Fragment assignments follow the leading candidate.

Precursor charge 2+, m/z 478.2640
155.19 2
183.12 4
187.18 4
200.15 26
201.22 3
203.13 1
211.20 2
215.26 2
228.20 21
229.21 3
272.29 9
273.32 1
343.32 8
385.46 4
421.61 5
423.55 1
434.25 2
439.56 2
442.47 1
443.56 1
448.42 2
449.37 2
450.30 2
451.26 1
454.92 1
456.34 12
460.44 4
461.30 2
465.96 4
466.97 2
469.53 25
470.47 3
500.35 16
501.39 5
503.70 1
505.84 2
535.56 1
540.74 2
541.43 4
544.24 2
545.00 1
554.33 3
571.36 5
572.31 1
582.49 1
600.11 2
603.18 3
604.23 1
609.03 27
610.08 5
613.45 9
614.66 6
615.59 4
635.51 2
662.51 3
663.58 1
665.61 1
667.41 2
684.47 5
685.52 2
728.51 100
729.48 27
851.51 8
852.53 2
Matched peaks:
ion	m/z
y2	272.29
y3	385.46
y4	500.35
y5	613.45
y6	728.51
b2	228.20
b3	343.32
b4	456.34
b5	571.36
b6	684.47
b2-NH3	211.20
b5-NH3	554.33
a2	200.15
p-H2O(2+)	469.53
y4 13C	501.39
b5 13C	572.31
b6 13C	685.52
y6 13C	729.48
Ranking:
1. NIDIDIPR 99%
Mods: none; Monoisotopic mass: 954.5134 Da; Error: +0.0 ppm; Explained intensity: 67%; Bonds covered: 5 of 7

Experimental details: Species listed for the study: Bathymodiolus thermophilus and Bathymodiolus azoricus. The sample: material: gill tissue. The sample was digested using trypsin. Fragment tolerance: 0.5 m/z.